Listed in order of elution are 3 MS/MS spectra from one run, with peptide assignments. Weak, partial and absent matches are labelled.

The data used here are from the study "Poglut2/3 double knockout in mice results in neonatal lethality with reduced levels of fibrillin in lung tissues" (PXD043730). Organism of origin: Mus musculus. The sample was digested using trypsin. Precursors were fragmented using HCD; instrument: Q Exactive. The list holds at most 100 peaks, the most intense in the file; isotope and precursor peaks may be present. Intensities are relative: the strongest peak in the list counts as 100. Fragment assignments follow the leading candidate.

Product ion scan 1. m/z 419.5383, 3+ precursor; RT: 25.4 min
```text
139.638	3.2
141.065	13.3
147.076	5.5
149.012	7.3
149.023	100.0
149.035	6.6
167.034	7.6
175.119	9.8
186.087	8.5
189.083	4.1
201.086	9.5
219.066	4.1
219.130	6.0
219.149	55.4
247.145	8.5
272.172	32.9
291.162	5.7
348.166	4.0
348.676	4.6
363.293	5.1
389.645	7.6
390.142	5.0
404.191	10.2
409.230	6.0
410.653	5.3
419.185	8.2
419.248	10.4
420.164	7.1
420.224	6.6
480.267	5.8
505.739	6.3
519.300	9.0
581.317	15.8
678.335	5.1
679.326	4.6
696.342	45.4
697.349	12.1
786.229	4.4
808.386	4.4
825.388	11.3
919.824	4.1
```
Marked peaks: 219.149 (a2), 696.342 (y6), 272.172 (y2), 581.317 (y5), 697.349 (y6 iso1), 825.388 (y7), 404.191 (y7-18(2+)), 175.119 (y1), 201.086 (int(AE)), 186.087 (int(GGA)), 247.145 (b2), 505.739 (y10(2+)), 409.230 (y3), 480.267 (y4), 291.162 (y5(2+)), 678.335 (y6-18), 348.676 (y6(2+)), 679.326 (y6-17)
Proposed peptides:
  FVGGAEN[Deamidated]TAHPR	99%

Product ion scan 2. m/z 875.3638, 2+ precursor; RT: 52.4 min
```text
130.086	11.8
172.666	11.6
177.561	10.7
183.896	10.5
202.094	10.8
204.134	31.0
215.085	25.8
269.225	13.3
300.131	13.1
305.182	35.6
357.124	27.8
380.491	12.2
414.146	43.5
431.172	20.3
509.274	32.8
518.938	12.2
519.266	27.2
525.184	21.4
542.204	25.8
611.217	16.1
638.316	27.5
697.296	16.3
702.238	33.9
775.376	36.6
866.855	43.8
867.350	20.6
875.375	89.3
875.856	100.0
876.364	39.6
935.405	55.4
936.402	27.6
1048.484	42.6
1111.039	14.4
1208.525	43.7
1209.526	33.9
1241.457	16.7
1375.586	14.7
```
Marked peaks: 935.405 (y8), 866.855 (parent-17(2+)), 1208.525 (y10), 414.146 (b4), 1048.484 (y9), 775.376 (y7), 305.182 (y3), 702.238 (b6), 1209.526 (y10 iso1), 509.274 (y5), 204.134 (y2), 357.124 (b3), 936.402 (y8 iso1), 638.316 (y6), 542.204 (b5), 525.184 (b5-17), 867.350 (parent-17(2+) iso1), 1241.457 (b10), 1375.586 (y12-18), 130.086 (y1-17)
Proposed peptides:
  C[Carbamidomethyl]VN[Ammonia-loss]GQC[Carbamidomethyl]IC[Carbamidomethyl]HEGFTGK	60%
  C[Carbamidomethyl]VNGQ[Ammonia-loss]C[Carbamidomethyl]IC[Carbamidomethyl]HEGFTGK	15%
  none of these	25%
The peaks do not settle the modification site.

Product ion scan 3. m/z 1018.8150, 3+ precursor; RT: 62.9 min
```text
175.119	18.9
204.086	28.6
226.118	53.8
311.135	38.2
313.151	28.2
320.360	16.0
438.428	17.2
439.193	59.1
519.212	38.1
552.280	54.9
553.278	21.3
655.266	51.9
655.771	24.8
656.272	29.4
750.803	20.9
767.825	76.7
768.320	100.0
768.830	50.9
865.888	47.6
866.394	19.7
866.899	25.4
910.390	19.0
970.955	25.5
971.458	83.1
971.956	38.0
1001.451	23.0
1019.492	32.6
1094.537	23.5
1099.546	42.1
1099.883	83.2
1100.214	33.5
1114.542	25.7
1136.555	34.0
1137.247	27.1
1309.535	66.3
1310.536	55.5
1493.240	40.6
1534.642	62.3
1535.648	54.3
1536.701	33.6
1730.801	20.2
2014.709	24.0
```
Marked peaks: 768.320 (y13(2+) iso1), 767.825 (y13(2+)), 1309.535 (y11), 1534.642 (y13), 1310.536 (y11 iso1), 1535.648 (y13 iso1), 655.266 (y11(2+)), 865.888 (y15(2+)), 656.272 (y11(2+) iso2), 313.151 (int(PNT)), 1114.542 (b11), 970.955 (y17(2+)), 866.899 (y15(2+) iso2), 655.771 (y11(2+) iso1), 1001.451 (b10), 866.394 (y15(2+) iso1), 175.119 (y1)
Proposed peptides:
  SESAQVSPNTIPLPVPQPNTC[Trioxidation]KDNGPC[Carbamidomethyl]R	35%
  none of these	65%